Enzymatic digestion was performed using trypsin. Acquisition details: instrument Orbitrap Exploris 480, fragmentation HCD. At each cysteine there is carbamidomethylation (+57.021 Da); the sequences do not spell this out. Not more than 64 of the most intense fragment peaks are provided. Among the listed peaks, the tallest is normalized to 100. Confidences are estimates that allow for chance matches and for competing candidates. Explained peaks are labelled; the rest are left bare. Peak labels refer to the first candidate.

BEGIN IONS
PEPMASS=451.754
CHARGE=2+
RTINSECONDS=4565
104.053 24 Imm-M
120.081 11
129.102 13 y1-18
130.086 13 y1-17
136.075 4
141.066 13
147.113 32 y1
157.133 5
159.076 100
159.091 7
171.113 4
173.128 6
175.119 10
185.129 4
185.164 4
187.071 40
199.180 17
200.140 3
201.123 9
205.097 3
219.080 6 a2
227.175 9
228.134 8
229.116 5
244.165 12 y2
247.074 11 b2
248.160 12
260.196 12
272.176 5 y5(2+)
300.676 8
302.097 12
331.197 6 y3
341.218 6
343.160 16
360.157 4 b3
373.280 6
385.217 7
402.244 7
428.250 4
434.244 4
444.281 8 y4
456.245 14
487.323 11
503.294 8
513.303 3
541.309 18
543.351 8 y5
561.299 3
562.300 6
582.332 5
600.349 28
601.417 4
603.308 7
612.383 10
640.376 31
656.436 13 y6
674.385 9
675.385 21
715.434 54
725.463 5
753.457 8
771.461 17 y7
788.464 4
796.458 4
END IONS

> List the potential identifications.
#1 MDLVLSPK, 0.99
Another precursor seems to contribute: DADLNLIK, charge 2, m/z 451.25; its peaks: 187.071: b2, 260.196: y2, 302.097: b3, 373.280: y3, 487.323: y4, 715.434: y6